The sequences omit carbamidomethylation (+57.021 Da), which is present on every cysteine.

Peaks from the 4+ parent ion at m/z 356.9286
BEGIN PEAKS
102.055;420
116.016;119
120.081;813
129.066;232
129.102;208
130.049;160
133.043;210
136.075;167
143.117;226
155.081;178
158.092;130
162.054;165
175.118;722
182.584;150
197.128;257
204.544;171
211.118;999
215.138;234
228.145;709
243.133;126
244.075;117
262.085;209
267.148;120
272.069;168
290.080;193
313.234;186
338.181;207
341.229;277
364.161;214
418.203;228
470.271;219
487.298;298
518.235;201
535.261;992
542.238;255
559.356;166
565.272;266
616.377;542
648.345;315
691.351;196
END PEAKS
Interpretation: ARLECEINTYR, 98%
Mods: only the fixed ones
Molecular formula: C59H97N19O20S
Theoretical neutral mass: 1423.6878 Da
Intensity explained: 55%
Cleavages seen: 5 of 10
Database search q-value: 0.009
Precursor neutral mass: 1423.685 Da
Fragment ions: 102.055: E immonium, 133.043: C(cam) immonium, 136.075: Y immonium, 158.092: y1-NH3, 175.118: y1, 211.118: b2-NH3, 215.138: int(LE-CO), 228.145: b2, 243.133: int(LE), 262.085: int(EC-CO), 272.069: int(EC-H2O), 290.080: int(EC), 313.234: a3, 338.181: y2, 341.229: b3, 470.271: b4, 535.261: y4-H2O, 648.345: y5-H2O

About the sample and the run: The sample analysed here came from Mus musculus. The sample: treatment: anti-MCCA antibody pull-down. The enzyme used for digestion was trypsin. Note that the data were acquired on Q Exactive with HCD fragmentation.